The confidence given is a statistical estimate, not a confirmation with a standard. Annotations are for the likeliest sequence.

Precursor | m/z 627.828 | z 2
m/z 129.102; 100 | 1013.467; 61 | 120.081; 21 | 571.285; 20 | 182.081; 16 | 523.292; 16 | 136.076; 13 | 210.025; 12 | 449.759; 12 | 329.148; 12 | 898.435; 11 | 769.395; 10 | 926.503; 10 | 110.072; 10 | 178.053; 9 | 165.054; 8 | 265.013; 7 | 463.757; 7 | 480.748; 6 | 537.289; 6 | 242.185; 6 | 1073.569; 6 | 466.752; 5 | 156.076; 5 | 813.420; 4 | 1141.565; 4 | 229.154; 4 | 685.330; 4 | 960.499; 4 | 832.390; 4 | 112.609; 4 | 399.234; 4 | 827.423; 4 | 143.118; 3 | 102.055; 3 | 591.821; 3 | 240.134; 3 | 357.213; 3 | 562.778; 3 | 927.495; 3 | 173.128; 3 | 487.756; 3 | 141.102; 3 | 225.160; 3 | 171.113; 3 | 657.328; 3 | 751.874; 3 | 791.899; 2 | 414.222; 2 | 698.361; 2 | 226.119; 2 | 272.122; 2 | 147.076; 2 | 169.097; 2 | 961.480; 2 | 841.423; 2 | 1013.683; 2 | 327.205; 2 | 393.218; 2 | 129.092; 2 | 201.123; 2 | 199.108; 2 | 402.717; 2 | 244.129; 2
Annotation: 182.08: y1 +Y; 329.15: y2 +F; 698.36: y5 +RNV; 769.40: y6 +A; 898.44: y7 +E; 1013.47: y8 +D; 1141.57: y9 +K; 571.29: y9 2+; 242.19: b2 +IK; 357.21: b3 +D; 414.22: b7 2+; 926.50: b8 +V; 463.76: b8 2+; 1073.57: b9 +F; 537.29: b9 2+; 562.78: y9-NH3 2+; 225.16: b2-NH3; 244.13: int KD; 102.06: imm. E; 120.08: imm. F; 136.08: imm. Y
Possible sequences: {"IKDEARNVFY": 0.99}
Molecular formula: C57H87N15O17
Matched intensity: 44%
Bonds covered: 8 of 9
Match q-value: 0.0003
Protein: SRC kinase signaling inhibitor 1 (SRCIN1, Q9C0H9)
Residues: 232-241
Organism: Homo sapiens

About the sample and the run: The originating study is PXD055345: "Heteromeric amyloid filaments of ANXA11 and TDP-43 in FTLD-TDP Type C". The sample was prepared from Homo sapiens. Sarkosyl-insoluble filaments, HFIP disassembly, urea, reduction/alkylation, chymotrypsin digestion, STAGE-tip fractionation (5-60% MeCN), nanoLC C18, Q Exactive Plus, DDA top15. Sample details: material: prefrontal cortex, sarkosyl-insoluble filament extract; clinical group: FTLD-TDP type C; extract: sarkosyl-insoluble, chymotrypsin digest; fraction: 2. The proteins had been digested by chymotrypsin. MS/MS on Q Exactive Plus, fragmentation by HCD.